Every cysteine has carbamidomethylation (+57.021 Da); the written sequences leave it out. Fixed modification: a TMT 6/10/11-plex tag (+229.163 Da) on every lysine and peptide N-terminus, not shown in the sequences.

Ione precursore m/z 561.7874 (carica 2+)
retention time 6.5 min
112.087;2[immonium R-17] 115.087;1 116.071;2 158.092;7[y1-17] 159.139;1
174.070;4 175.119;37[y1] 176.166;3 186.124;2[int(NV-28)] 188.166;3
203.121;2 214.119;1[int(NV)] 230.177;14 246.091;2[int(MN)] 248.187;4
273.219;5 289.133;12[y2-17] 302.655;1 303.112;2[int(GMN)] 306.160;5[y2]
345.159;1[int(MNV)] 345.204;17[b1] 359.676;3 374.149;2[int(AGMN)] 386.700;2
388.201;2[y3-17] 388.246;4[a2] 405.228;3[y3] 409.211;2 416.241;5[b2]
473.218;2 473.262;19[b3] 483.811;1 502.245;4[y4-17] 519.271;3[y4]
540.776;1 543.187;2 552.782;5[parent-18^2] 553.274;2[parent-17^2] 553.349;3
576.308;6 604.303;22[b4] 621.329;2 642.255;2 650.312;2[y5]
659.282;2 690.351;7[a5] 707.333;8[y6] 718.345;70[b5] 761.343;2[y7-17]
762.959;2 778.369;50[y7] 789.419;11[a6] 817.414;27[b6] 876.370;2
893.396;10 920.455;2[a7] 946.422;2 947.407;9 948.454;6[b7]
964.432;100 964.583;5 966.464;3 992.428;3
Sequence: DAGMNVMR (0.99)
Formula: C42[13C]4H80N13[15N]O14S2; Calculated monoisotopic mass: 1121.5524 Da; Error: +6.9 ppm; Bonds covered: 7 of 7; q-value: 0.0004; Precursor neutral mass: 1121.560 Da; Termini: one end was not made by the enzyme

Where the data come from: Material from Escherichia coli was analysed. Sample conditions: strain: DH5-alpha; material: cell lysate digest; medium: LB broth. The proteins underwent trypsin digestion. The measurements used Orbitrap Fusion as the mass spectrometer and HCD for fragmentation.